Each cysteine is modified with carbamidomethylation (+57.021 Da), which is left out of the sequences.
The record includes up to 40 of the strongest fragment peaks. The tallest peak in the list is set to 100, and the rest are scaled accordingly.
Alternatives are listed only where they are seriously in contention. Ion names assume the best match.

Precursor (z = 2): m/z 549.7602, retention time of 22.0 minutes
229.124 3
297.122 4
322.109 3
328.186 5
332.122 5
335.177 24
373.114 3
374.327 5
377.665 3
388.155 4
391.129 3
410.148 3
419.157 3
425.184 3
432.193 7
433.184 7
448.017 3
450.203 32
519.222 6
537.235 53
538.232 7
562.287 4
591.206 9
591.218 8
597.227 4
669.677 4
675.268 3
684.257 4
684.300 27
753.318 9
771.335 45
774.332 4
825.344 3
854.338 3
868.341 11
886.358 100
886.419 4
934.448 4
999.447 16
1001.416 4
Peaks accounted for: 328.186 b3 | 425.184 b9-H2O^2+ | 771.335 y8 | 868.341 y9-H2O | 886.358 y9
Best match: LVDGGGHCAGR 60%; alternatively anything else 40%
Measured neutral mass: 1097.506 Da

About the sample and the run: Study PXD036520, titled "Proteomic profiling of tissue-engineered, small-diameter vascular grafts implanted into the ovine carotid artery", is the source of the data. In terms of species, the sample is from Ovis aries. Protein cleavage by trypsin. The peptides were measured on timsTOF Pro.